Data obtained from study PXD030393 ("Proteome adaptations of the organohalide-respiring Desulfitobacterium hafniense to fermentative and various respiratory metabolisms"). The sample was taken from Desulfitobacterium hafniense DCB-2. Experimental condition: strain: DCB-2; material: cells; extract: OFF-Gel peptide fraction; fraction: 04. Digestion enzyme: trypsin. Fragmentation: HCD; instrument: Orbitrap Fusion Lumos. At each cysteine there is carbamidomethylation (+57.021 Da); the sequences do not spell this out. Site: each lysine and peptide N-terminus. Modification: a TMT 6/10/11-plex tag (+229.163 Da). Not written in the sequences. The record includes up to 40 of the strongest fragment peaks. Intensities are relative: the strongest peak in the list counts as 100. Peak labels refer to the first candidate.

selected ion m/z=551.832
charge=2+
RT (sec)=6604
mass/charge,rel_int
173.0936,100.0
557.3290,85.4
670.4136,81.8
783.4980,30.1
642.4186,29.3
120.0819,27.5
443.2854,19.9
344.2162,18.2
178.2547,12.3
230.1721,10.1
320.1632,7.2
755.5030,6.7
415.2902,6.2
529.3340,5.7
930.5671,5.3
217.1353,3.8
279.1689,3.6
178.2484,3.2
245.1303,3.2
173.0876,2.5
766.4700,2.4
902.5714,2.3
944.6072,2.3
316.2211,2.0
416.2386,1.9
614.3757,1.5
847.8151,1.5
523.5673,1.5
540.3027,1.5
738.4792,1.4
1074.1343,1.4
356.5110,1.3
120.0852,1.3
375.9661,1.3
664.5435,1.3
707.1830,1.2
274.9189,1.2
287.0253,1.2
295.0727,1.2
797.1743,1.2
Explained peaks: 173.09 -> y(2) +PG, 320.16 -> y(3) +F, 344.22 -> b(1) +N, 443.29 -> b(2) +V, 557.33 -> b(3) +N, 670.41 -> b(4) +L, 783.50 -> b(5) +I, 930.57 -> b(6) +F, 540.30 -> b(3)-NH3, 766.47 -> b(5)-NH3, 316.22 -> a(1), 415.29 -> a(2), 529.33 -> a(3), 642.42 -> a(4), 755.50 -> a(5), 902.57 -> a(6), 217.14 -> internal-FP-CO, 245.13 -> internal-FP, 120.08 -> imm. F, 230.17 -> cleaved tag
First choice: NVNLIFPG
Certainty: confident
Runners-up: nothing close
Modifications: only the fixed ones
Calculated monoisotopic mass: 1101.6385 Da
Intensity explained: 91%
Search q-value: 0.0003
From protein: Peptidoglycan-binding LysM (Dhaf_2242, B8FSR2)
Location: 101-108
Precursor neutral mass: 1101.649 Da
Specificity: one end was not made by the enzyme
Order not shown by the fragments: P7-G8